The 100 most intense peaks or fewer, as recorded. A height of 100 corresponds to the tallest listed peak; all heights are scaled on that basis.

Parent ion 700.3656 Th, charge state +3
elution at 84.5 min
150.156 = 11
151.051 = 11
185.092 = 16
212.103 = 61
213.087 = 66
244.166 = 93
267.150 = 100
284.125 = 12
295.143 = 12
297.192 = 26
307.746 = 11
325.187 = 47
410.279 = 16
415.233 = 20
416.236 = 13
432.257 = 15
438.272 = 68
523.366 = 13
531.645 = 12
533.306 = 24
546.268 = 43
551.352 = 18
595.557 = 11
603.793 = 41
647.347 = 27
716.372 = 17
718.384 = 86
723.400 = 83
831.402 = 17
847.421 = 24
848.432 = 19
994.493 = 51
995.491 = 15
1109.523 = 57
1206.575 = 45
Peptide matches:
- PGGLLLGDVAPN[Deamidated]FEANTTVGR - 99%
Modifications: deamidation on N12; Calculated mass: 2098.0695 Da; Intensity explained: 70%; Bond coverage: 13 of 20; Protein: Peroxiredoxin-6 (PRDX6, P30041); Protein positions: 2-22; Precursor neutral mass: 2098.075 Da; Stretches of unproven order: P1-G3, G7-D8, V9-A10, T18-R21
Peak labels: 432.26 is y4 | 533.31 is y5 +T | 647.35 is y6 +N | 718.38 is y7 +A | 847.42 is y8 +E | 994.49 is y9 +F | 1109.52 is y10 +N[Deamidated] | 1206.58 is y11 +P | 603.79 is y11²⁺ | 831.40 is y16²⁺ | 212.10 is b3 +PGG | 325.19 is b4 +L | 438.27 is b5 +L | 551.35 is b6 +L | 723.40 is b8 +GD | 415.23 is y4-NH3 | 297.19 is a4 | 410.28 is a5 | 185.09 is internal PN[Deamidated]-CO | 213.09 is internal PN[Deamidated] | 284.13 is internal APN[Deamidated] | 995.49 is y9 isotope

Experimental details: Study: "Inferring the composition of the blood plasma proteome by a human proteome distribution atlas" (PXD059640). Organism(s): Homo sapiens. The proteins had been digested by trypsin. Mass spectrometer Q Exactive, fragmentation HCD.